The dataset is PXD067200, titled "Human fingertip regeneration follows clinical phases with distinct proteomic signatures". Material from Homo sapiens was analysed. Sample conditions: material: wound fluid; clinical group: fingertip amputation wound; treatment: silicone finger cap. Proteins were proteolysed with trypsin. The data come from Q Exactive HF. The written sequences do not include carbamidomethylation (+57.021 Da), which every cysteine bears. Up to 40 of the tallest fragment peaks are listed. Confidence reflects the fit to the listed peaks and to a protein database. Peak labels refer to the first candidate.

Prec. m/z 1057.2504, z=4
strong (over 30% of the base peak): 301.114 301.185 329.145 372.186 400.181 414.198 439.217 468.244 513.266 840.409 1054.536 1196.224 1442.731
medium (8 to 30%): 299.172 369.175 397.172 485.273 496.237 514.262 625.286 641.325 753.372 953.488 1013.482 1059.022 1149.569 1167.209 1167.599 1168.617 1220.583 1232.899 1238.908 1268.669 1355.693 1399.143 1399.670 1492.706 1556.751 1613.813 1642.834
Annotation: y3 +YEK 439.217, y5 +AD 625.286, y6 +K 753.372, y7 +S 840.409, y8 +L 953.488, y9 +T 1054.536, y11 +TL 1268.669, y12 +S 1355.693, y13 +S 1442.731, y15 +SL 1642.834, y25 2+ 1399.143, y28 2+ +ESV 1556.751, b3 +VDN 329.145, b4 +A 400.181, b5 +L 513.266, b6 +Q 641.325, y8-H2O 2+ 468.244, b5-NH3 496.237, a4 372.186, a5 485.273, internal NAL 299.172, internal DNA 301.114, internal DNAL 414.198
Top hit: VDNALQSGNSQESVTEQDSKDSTYSLSSTLTLSKADYEK [fairly confident]
Modifications: none
Elemental formula: C175H281N47O74
Theoretical neutral mass: 4224.9670 Da
Intensity explained: 69%
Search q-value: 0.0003
Observed mass: 4224.972 Da
Order taken from the database: V1-N3, S7-Q11, E12-V14, T15-Y24, S25-L26, T29-L30, A35-D36, Y37-K39